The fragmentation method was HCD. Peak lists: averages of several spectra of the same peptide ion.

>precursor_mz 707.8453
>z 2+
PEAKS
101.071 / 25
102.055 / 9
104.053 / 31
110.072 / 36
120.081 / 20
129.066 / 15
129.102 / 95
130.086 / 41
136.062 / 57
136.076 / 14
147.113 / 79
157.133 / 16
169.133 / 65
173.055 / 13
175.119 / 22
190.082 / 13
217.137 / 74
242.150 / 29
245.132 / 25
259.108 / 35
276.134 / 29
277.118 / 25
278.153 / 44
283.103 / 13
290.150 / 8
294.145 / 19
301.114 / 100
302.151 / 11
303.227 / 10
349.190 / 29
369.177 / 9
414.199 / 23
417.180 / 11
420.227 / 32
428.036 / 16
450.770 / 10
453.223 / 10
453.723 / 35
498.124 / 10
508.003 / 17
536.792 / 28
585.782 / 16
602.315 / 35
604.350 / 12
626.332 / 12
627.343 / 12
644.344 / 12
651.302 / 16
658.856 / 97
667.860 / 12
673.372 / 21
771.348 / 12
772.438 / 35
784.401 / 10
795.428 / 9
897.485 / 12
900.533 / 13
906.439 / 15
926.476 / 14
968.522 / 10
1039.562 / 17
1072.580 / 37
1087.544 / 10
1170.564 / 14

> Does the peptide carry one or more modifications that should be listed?
Yes, this peptide has phosphorylation on S7.

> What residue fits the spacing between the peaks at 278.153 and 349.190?
The separation is 71.037, consistent with alanine (A) at residue mass 71.037.

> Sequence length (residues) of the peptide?
It contains 13 residues.

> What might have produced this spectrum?
LMGDKVS(ph)AIAAMK - secure, 99%

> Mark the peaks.
- y1, 147.113
- y2, 278.153
- y3, 349.190
- y4, 420.227
- y6, 604.350
- y7, 771.348
- y11, 1170.564
- y11^2, 585.782
- y12^2, 651.302
- b2, 245.132
- b3, 302.151
- b4, 417.180
- b6, 644.344
- y1-18, 129.102
- y1-17, 130.086
- y7-98, 673.372
- y8-98, 772.438
- y9-98, 900.533
- y9-98^2, 450.770
- y11-98, 1072.580
- y11-98^2, 536.792
- y12-98^2, 602.315
- b6-18, 626.332
- b8-98, 784.401
- b9-98, 897.485
- b10-98, 968.522
- b11-98, 1039.562
- a2, 217.137
- p-98^2, 658.856
- int GD, 173.055
- immonium M, 104.053

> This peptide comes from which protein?
Biotin carboxylase (accC, P24182), residues 112 to 124.